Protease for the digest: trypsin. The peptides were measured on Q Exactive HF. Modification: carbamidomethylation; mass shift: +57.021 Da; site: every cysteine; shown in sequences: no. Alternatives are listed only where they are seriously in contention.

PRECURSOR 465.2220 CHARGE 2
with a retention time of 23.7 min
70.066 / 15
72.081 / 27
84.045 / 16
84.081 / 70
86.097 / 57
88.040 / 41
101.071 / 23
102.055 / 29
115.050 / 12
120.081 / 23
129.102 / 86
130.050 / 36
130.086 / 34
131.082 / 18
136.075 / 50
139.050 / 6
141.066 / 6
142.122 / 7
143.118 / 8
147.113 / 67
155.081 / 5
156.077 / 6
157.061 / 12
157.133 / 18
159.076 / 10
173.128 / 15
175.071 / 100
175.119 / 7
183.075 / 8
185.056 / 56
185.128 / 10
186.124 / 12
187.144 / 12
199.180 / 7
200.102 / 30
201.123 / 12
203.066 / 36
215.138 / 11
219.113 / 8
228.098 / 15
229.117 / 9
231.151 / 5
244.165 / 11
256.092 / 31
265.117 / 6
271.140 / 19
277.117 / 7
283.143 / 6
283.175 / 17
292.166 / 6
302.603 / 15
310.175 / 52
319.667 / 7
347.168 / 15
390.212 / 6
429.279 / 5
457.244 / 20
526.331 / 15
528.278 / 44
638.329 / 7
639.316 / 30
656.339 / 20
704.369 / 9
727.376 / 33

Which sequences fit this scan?
DSAQAFYK
Chance of being right: 99%

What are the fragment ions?
imm(Q-NH3) at 84.045 | imm(K-NH3) at 84.081 | a1+ at 88.040 | imm(Q) at 101.071 | imm(F) at 120.081 | y1-H2O+ at 129.102 | y1-NH3+ at 130.086 | int SA-CO at 131.082 | imm(Y) at 136.075 | int SA-H2O at 141.066 | y1+ at 147.113 | int SA at 159.076 | a2+ at 175.071 | b2-H2O+ at 185.056 | int AQ at 200.102 | b2+ at 203.066 | int AF at 219.113 | b3-H2O+ at 256.092 | int AQA at 271.140 | y2-H2O+ at 292.166 | y2+ at 310.175 | int QAF at 347.168 | y3+ at 457.244 | y4+ at 528.278 | y5-NH3+ at 639.316 | y5+ at 656.339 | y6+ at 727.376

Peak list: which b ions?
b2.